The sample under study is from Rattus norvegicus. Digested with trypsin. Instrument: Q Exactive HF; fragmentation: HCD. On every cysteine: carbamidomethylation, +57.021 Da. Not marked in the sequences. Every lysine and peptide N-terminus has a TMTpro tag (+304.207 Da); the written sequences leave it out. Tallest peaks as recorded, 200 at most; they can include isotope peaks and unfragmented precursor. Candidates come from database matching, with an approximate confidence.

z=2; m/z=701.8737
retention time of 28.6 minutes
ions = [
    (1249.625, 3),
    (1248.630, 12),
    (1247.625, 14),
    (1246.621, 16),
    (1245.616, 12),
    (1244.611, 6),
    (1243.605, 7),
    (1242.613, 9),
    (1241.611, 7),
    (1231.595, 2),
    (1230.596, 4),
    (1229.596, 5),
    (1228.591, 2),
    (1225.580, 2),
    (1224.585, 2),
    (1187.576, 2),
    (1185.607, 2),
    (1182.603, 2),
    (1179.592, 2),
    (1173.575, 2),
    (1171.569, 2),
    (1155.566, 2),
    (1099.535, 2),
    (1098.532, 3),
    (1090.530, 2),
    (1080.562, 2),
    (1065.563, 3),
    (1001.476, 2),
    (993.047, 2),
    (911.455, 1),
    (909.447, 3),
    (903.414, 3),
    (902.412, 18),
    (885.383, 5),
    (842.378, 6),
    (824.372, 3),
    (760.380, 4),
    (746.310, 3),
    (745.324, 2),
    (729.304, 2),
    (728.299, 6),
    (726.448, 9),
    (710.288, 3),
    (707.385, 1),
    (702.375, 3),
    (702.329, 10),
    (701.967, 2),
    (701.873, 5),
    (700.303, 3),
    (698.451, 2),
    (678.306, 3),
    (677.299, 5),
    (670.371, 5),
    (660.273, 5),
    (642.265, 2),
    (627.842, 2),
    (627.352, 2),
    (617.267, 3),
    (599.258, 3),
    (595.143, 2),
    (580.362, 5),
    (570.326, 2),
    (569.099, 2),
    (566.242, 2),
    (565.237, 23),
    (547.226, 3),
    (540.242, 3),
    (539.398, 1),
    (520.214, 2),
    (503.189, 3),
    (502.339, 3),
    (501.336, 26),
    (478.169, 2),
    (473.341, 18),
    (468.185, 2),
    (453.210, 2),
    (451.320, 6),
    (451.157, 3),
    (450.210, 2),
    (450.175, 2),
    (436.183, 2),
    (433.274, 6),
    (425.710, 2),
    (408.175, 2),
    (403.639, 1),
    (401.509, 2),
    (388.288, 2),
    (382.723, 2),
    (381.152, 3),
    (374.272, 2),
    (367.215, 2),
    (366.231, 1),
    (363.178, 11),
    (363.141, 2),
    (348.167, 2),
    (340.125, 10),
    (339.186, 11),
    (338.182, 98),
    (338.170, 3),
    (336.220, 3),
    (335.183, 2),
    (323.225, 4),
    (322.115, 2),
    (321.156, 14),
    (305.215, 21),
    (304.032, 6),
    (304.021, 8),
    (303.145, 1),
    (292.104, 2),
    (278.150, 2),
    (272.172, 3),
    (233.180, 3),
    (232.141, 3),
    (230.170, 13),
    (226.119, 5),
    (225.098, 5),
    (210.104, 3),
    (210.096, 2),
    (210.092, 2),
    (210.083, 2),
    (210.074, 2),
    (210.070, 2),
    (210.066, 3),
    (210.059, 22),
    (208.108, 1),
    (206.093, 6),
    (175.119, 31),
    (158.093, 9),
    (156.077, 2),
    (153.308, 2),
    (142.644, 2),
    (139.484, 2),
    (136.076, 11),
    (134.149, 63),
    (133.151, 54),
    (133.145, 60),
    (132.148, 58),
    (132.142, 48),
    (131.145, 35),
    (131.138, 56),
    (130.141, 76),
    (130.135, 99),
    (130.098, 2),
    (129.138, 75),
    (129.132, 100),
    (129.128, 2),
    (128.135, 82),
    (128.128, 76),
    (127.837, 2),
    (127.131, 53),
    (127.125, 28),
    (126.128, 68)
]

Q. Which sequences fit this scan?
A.
1) PVPQHSDYR, probability 99%

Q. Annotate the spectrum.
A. 175.119 y1 | 338.182 y2 | 453.210 y3 | 540.242 y4 | 677.299 y5 | 902.412 y7 | 1001.476 y8 | 501.336 b2 | 726.448 b4 | 1065.563 b7 | 158.093 y1-NH3 | 321.156 y2-NH3 | 436.183 y3-NH3 | 660.273 y5-NH3 | 885.383 y7-NH3 | 374.272 a1 | 473.341 a2 | 698.451 a4 | 701.873 precursor²⁺ | 225.098 HS internal | 226.119 PQ internal | 322.115 HSD-H2O internal | 340.125 HSD internal | 363.178 PQH internal | 450.210 PQHS internal | 468.185 QHSD internal | 503.189 HSDY internal | 565.237 PQHSD internal | 728.299 PQHSDY internal | 136.076 Y immonium | 305.215 cleaved tag | 126.128 tag reporter | 127.125 tag reporter | 127.131 tag reporter | 128.128 tag reporter | 128.135 tag reporter | 129.128 tag reporter | 129.132 tag reporter | 129.138 tag reporter | 130.135 tag reporter | 130.141 tag reporter | 131.138 tag reporter | 131.145 tag reporter | 132.142 tag reporter | 132.148 tag reporter | 133.145 tag reporter | 133.151 tag reporter | 134.149 tag reporter | 339.186 y2 iso1 | 502.339 b2 iso1 | 566.242 PQHSD internal iso1 | 678.306 y5 iso1 | 702.375 precursor²⁺ iso1 | 729.304 PQHSDY internal iso1 | 903.414 y7 iso1

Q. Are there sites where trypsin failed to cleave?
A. No.

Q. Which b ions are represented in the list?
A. b2, b4 and b7.

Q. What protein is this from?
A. Pyridine nucleotide-disulfide oxidoreductase domain-containing protein 2 (Pyroxd2, Q68FT3), residues 535 to 543.

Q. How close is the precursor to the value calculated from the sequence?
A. Referenced to the computed m/z of 701.8736, the error is +0.2 ppm.